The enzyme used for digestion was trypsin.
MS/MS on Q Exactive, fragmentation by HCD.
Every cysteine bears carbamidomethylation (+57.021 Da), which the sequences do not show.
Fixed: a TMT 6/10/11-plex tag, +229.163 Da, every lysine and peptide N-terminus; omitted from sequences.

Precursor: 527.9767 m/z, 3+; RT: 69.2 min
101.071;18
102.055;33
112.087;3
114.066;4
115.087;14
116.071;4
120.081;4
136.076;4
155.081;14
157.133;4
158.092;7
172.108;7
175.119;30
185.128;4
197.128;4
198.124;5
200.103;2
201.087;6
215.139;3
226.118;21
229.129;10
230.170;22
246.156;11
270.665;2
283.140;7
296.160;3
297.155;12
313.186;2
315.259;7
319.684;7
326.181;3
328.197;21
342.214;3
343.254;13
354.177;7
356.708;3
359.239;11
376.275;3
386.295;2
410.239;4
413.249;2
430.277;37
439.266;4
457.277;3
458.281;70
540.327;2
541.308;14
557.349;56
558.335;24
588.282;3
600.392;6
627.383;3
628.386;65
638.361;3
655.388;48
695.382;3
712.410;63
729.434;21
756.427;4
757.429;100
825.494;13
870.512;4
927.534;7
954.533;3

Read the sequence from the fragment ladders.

The precursor ion at m/z 527.9767 carries charge 3+, so its neutral mass is 1580.908 Da.

Starting from water plus a proton (19.018), the y series reads from the C-terminus:
y1 175.119: +156.101 = R
y2 246.156: +71.037 = A
y3 359.239: +113.083 = L/I
y4 430.277: +71.038 = A
y5 558.335: +128.058 = Q
y6 655.388: +97.053 = P
y7 712.410: +57.022 = G
y8 825.494: +113.084 = L/I
y9 954.533: +129.039 = E
Delta mass, final y ion to intact peptide (MH+): 627.38 = residues left unassigned

b series from the N-terminal end, starting value H+ (1.007):
b1 343.254: +342.247 = L/I with the terminal +229.16
b2 458.281: +115.027 = D
b3 557.349: +99.068 = V
b4 628.386: +71.037 = A
b5 757.429: +129.043 = E
b6 870.512: +113.083 = L/I
b7 927.534: +57.022 = G

The matching peptide is IDVAEIGPQALAR; 1580.909 Da is its calculated mass. Caveat: nothing in these steps tells L from I.

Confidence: 99%
Fragment matches: 101.071 -> Imm-Q, 102.055 -> Imm-E, 112.087 -> Imm-R-NH3, 155.081 -> int. GP, 157.133 -> int. AL-CO, 158.092 -> y1-NH3, 172.108 -> int. QA-CO, 175.119 -> y1, 185.128 -> int. AL, 198.124 -> int. PQ-CO, 200.103 -> int. QA, 201.087 -> int. AE, 226.118 -> int. PQ, 229.129 -> y2-NH3, 230.170 -> whole tag, 246.156 -> y2, 283.140 -> int. GPQ, 297.155 -> int. PQA, 313.186 -> int. QAL, 315.259 -> a1, 319.684 -> y6-NH3++, 328.197 -> y6++, 342.214 -> y3-NH3, 343.254 -> b1, 354.177 -> int. GPQA, 356.708 -> y7++, 359.239 -> y3, 410.239 -> int. PQAL, 413.249 -> y8++, 430.277 -> y4, 458.281 -> b2, 541.308 -> y5-NH3, 557.349 -> b3, 558.335 -> y5, 600.392 -> a4, 628.386 -> b4, 638.361 -> y6-NH3, 655.388 -> y6, 695.382 -> y7-NH3, 712.410 -> y7, 729.434 -> a5, 757.429 -> b5, 825.494 -> y8, 870.512 -> b6, 927.534 -> b7, 954.533 -> y9